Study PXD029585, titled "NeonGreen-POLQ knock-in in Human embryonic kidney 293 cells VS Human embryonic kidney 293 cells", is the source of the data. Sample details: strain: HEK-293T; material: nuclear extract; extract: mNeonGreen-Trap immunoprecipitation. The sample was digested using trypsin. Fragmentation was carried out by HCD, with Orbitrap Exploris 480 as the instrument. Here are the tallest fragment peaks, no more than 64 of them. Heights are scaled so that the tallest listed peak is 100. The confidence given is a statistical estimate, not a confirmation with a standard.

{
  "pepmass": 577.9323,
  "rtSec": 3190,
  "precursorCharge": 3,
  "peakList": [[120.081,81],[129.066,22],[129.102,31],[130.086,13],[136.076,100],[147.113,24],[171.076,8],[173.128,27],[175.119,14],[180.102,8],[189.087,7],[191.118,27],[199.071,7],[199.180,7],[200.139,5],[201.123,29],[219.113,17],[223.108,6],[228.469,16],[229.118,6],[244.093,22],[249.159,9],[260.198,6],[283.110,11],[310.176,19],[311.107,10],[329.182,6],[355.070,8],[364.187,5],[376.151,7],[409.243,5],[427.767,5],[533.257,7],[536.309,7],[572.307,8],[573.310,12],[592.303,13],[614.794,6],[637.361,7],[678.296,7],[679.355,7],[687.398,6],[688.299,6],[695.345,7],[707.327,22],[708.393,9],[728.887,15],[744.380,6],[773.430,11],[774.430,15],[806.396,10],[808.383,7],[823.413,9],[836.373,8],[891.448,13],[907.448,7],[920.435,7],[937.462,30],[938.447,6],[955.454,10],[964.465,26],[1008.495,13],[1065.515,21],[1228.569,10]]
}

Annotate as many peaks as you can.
{"147.113": "y(1) +K", "592.303": "y(4) +CWR", "707.327": "y(5) +D", "806.396": "y(6) +V", "907.448": "y(7) +T", "964.465": "y(8) +G", "1065.515": "y(9) +T", "533.257": "y(9)++", "1228.569": "y(10) +Y", "614.794": "y(10)++", "688.299": "y(11)++ +M(+15.99)", "129.066": "b(2) +GA", "244.093": "b(3) +D", "129.102": "y(1)-H2O", "130.086": "y(1)-NH3", "376.151": "int(DIM(+15.99))", "136.076": "Y immonium"}

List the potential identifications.
GADIM(+15.99)YTGTVDCWRK (confident, 99%)